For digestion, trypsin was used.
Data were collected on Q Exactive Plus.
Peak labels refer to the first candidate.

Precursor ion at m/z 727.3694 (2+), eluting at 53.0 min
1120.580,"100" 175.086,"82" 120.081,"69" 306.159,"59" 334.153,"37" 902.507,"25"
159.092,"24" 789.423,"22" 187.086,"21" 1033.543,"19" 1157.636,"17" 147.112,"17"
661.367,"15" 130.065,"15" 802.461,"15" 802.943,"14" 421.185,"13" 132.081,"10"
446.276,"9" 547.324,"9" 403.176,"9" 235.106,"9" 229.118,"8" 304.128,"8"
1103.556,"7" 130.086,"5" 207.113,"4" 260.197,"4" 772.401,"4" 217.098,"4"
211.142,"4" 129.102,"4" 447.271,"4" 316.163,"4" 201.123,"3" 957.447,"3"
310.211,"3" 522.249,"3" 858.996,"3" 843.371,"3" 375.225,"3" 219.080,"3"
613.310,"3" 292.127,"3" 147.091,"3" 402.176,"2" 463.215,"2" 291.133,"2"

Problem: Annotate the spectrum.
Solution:
Imm-F: 120.08
y1-H2O: 129.10
y1-NH3: 130.09
y1: 147.11
Imm-W: 159.09
int SM: 219.08
y2: 260.20
a2: 306.16
b2: 334.15
int NTW: 402.18
b3-H2O: 403.18
b3: 421.19
y3: 446.28
y4: 547.32
y5: 661.37
y6-NH3: 772.40
y6: 789.42
y7: 902.51
y8: 1033.54
y9-NH3: 1103.56
y9: 1120.58

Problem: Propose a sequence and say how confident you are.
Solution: FWSMLQNTWIK (confidence 0.99)

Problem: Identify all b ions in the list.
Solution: b2 and b3.